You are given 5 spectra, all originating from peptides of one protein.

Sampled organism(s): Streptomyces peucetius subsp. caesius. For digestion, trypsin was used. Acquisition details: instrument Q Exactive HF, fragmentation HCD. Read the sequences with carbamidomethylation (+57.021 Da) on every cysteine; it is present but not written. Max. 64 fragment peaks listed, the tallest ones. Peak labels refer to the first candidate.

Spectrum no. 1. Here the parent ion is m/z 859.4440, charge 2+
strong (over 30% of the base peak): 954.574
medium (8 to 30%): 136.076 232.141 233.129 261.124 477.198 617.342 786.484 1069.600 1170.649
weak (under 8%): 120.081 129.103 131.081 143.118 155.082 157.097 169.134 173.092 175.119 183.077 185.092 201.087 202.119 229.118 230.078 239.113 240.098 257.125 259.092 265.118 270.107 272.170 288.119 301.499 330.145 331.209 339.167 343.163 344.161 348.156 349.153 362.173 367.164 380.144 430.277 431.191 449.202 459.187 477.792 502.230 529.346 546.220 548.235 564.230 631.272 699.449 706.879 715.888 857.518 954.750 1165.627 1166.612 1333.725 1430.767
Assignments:
ion	m/z
internal VG-28	129.103
immonium Y	136.076
internal VG	157.097
a2	173.092
y1	175.119
b2-18	183.077
internal SP	185.092
b2	201.087
y2	232.141
internal PY-28	233.129
internal PY	261.124
internal YT	265.118
b3-18	270.107
b3	288.119
internal SPY-18	330.145
y3	331.209
internal PYT-18	344.161
internal SPY	348.156
internal PYT	362.173
b4-18	367.164
internal YTD	380.144
y4	430.277
internal SPYT	449.202
internal PYTD	477.198
y10(2+)	477.792
y5	529.346
b5	548.235
b6-18	631.272
y7	699.449
y14-18(2+)	706.879
y14(2+)	715.888
y8	786.484
y9	857.518
y10	954.574
y11	1069.600
y12	1170.649
y14	1430.767
Proposed peptide: EASPYTDPASGIVVVGR
Match confidence: 99%

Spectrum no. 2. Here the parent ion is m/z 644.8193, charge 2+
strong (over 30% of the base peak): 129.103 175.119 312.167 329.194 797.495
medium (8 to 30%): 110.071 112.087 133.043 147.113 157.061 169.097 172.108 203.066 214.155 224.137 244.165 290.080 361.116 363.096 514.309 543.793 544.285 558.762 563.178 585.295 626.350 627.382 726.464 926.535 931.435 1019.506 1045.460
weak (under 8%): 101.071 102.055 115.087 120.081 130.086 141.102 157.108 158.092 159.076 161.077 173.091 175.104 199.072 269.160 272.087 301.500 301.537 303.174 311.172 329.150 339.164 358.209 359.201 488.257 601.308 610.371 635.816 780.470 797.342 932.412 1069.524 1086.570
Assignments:
ion	m/z
immonium E	102.055
immonium R-17	112.087
y1-18	129.103
y1-17	130.086
immonium C(cam)	133.043
y1	147.113
b2	203.066
y2	244.165
y3	358.209
internal CEA	361.116
b3	363.096
y4	514.309
y9(2+)	543.793
b5	563.178
y10(2+)	601.308
y5-17	610.371
y5	627.382
parent-18(2+)	635.816
y6	726.464
y7-17	780.470
y7	797.495
y8	926.535
b8	931.435
b9	1045.460
y9	1086.570
Proposed peptide: SDCEAVLRNPK
Match confidence: 99%

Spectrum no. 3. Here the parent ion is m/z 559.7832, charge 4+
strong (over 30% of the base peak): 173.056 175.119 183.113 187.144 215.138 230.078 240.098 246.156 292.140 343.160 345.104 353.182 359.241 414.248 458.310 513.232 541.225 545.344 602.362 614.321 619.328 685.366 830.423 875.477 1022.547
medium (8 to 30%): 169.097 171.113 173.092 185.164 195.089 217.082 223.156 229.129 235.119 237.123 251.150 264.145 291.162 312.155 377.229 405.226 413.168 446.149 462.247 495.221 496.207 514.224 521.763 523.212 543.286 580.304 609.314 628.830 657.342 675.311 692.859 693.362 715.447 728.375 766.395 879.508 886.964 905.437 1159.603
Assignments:
ion	m/z
b2	173.056
y1	175.119
y2-17	229.129
y2	246.156
internal PGH	292.140
y3	359.241
internal PGHL	405.226
y4	458.310
y13(3+)	462.247
y5	545.344
y10(2+)	580.304
y6	602.362
internal PGHLGF	609.314
y11(2+)	628.830
y12(2+)	657.342
y13(2+)	692.859
y13(2+) iso1	693.362
y7	715.447
y14(2+)	728.375
y16(2+)	830.423
y8	875.477
y17(2+)	886.964
b10-18	905.437
y9	1022.547
y10	1159.603
Proposed peptide: GDPGHLGFAAGPHFCLGSVLAR
Match confidence: 99%

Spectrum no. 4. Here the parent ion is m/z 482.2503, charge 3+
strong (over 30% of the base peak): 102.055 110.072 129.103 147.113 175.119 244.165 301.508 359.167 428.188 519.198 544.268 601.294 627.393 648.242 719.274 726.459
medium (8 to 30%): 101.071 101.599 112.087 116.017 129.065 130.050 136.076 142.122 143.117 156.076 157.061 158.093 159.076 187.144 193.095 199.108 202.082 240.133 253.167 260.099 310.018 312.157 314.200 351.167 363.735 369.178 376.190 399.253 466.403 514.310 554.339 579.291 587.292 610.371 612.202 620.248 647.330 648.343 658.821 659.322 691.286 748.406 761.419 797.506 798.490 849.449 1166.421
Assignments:
ion	m/z
immonium E	102.055
immonium R-17	112.087
y1-18	129.103
y1	147.113
y2	244.165
b4(2+)	260.099
y5(2+)	314.200
b3	359.167
y6(2+)	363.735
y7(2+)	399.253
y4	514.310
b4	519.198
b9(2+)	544.268
b10(2+)	601.294
y5-17	610.371
a5	620.248
y5	627.393
b5	648.242
a6	691.286
b6	719.274
y6	726.459
Proposed peptide: RSDCEAVLRNPK
Match confidence: 99%

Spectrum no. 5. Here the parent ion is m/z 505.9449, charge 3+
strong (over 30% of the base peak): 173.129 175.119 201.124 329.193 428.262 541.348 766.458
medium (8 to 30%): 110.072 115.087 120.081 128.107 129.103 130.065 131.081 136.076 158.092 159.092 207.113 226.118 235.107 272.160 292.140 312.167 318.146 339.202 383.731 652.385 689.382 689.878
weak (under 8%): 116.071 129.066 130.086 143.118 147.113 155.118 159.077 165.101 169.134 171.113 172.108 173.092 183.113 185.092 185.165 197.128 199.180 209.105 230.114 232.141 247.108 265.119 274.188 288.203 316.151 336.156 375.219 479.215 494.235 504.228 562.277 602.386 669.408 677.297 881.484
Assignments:
ion	m/z
immonium Y	136.076
y1-17	158.092
y3(2+)	165.101
internal VP-28	169.134
a2	173.129
y1	175.119
b2-18	183.113
internal VP	197.128
b2	201.124
internal AY-28	207.113
internal PQ	226.118
y2	232.141
internal AY	235.107
internal YT-18	247.108
internal YT	265.119
b3	272.160
y3-17	312.167
internal TVD	316.151
internal AYT-18	318.146
y3	329.193
internal AYT	336.156
internal PQL	339.202
y7-17(2+)	375.219
y7(2+)	383.731
y4	428.262
internal YTVD	479.215
y5	541.348
y6	669.408
y7	766.458
y8	881.484
Proposed peptide: SIAYTVDPQLVPGR
Match confidence: 99%

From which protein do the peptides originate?
Putative cytochrome P450 (cyp0831, Q70AR7).

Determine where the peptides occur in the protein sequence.
EASPYTDPASGIVVVGR (30-46), RSDCEAVLRNPK (47-58), SDCEAVLRNPK (48-58), SIAYTVDPQLVPGR (161-174), GDPGHLGFAAGPHFCLGSVLAR (334-355).

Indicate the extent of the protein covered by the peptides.
covered=65; length=419 residues; coverage=16%